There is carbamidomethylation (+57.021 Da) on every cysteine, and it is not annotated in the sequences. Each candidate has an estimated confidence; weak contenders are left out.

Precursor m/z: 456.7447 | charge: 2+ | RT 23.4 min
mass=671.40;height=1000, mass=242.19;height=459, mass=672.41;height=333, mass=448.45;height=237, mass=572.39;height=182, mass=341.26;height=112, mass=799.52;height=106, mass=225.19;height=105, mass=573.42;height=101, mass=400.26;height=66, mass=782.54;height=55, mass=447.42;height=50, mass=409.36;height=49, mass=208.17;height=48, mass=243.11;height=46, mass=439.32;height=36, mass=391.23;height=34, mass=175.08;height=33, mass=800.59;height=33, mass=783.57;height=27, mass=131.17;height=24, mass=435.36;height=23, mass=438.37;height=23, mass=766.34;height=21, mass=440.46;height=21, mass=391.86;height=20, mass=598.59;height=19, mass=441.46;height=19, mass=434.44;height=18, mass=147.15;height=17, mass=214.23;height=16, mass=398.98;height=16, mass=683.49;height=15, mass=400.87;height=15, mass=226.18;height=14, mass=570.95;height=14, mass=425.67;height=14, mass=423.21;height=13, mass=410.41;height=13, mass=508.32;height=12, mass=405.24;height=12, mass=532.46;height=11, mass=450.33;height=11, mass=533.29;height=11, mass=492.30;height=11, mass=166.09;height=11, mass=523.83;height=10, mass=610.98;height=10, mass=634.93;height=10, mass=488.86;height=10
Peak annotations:
409.36	y3 +FDK
572.39	y4 +Y
671.40	y5 +V
799.52	y6 +Q
400.26	y6++
242.19	b2 +IQ
341.26	b3 +V
766.34	b6 +YFD
782.54	y6-NH3
225.19	b2-NH3
410.41	y3 isotope
672.41	y5 isotope
783.57	y6-NH3 isotope
800.59	y6 isotope
Peptide candidates:
1. IQVYFDK - 99%
PTMs: none
Chemical formula: C44H65N9O12
Precursor mass error: -0.5 ppm
Share of listed intensity explained: 72%
Bond coverage: 5 of 6
Protein match: Ribosomal protein L11, putative (30M24.135, Q586R9)
Species: Trypanosoma brucei
Measured neutral mass: 911.475 Da
Stretches of unproven order: F5-D6

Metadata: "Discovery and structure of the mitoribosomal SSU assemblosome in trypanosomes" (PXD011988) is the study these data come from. Sample source (organism): Trypanosoma brucei brucei TREU927. Sample conditions: strain: TREU927; material: affinity-purified mitoribosomal small subunit assembly intermediate. The proteins underwent trypsin digestion. Recorded on LTQ Orbitrap Elite. Low-resolution MS/MS; allow 0.5 m/z on fragment masses.